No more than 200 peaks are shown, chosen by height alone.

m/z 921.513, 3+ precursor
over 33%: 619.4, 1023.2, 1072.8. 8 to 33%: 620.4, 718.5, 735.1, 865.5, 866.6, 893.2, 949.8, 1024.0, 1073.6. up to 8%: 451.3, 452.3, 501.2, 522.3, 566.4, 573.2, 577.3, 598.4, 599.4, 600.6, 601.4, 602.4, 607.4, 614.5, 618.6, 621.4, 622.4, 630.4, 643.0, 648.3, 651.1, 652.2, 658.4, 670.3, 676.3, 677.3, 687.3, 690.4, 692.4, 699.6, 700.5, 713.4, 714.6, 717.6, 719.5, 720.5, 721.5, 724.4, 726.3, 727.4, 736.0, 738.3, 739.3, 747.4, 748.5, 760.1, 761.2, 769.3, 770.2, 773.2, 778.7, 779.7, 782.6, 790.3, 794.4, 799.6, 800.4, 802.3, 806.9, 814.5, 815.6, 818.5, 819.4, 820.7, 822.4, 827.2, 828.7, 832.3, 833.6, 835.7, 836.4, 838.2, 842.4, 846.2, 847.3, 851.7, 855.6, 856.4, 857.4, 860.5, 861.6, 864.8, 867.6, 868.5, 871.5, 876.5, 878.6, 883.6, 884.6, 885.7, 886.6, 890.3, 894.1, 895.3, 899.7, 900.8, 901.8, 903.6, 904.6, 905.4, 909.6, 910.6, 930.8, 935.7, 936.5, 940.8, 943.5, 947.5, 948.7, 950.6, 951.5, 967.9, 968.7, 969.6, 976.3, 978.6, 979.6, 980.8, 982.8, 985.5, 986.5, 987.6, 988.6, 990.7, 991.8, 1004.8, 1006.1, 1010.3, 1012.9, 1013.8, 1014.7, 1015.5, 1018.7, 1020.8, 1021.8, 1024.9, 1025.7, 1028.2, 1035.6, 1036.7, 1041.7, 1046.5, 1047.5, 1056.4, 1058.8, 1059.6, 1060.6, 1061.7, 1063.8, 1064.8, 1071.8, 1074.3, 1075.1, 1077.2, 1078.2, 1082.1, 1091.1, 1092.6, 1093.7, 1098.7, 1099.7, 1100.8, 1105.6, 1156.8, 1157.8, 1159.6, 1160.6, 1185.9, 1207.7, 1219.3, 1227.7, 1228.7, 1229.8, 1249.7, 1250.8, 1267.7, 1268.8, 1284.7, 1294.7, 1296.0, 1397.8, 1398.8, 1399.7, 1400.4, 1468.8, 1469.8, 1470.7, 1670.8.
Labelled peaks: 1072.8 b18++, 619.4 y3+, 1023.2 b17++, 949.8 b16++, 718.5 y4+, 865.5 y5+, 620.4 y3+ M+1, 893.2 b15++, 735.1 b11++, 1397.8 b10+, 985.5 b6+, 719.5 y4+ M+1, 1098.7 b7+, 1063.8 b18-H2O++, 699.6 b10++, 1227.7 b8+, 1468.8 b11+, 451.3 y1+, 1398.8 b10+ M+1, 1099.7 b7+ M+1, 986.5 b6+ M+1, 778.7 b12++, 1228.7 b8+ M+1, 1469.8 b11+ M+1
Best hit: [TMTpro]-FFSEAVIEGLASDGGLFVPAK[TMTpro]
Conf.: almost certain
PTMs: a TMTpro tag on the N-terminus and a TMTpro tag on K21
Formula: C117[13C]14H202N24[15N]4O36
Source protein: Threonine synthase-like 1 (THNSL1, Q8IYQ7)
Location: 250-270
Precursor neutral mass: 2761.517 Da
Order not fixed by the main ion series: F1-V6, G9-L10, D13-G15, P19-A20

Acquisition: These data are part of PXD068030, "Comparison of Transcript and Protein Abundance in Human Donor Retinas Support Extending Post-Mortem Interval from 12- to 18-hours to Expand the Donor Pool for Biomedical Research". Derived from Homo sapiens. Proteins were digested with trypsin. Spectra were acquired by CID fragmentation; the instrument was Orbitrap Eclipse. Fragment m/z values are accurate only to about 0.5.